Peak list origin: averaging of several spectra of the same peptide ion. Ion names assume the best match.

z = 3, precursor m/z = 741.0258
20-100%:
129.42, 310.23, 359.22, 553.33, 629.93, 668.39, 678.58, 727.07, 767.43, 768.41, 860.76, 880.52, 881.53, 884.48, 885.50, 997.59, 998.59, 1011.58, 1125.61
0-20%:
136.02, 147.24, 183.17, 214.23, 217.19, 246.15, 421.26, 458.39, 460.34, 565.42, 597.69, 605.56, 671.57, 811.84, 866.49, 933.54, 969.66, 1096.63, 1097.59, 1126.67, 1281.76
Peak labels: 147.24 is y1, 310.23 is y2, 553.33 is y4, 668.39 is y5, 767.43 is y6, 880.52 is y7, 1011.58 is y8, 1125.61 is y9, 884.48 is b8, 997.59 is b9, 1096.63 is b10, 671.57 is b12²⁺, 421.26 is y3-NH3, 866.49 is b8-H2O, 136.02 is Imm-Y, 768.41 is y6+i, 881.53 is y7+i, 885.50 is b8+i, 998.59 is b9+i, 1097.59 is b10+i, 1126.67 is y9+i
Sequences that fit: {"LVHM[Oxidation]ENSGLVNMLVDDQYK": "99%"}
Chemical formula: C95H153N25O32S2
Backbone bonds with an ion: 10 of 18
Order taken from the database: L1-G8, D16-Q17

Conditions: The material is from Zea mays. Tandem mass spectra were obtained by HCD. Expect fragment mass errors of up to 0.5 m/z.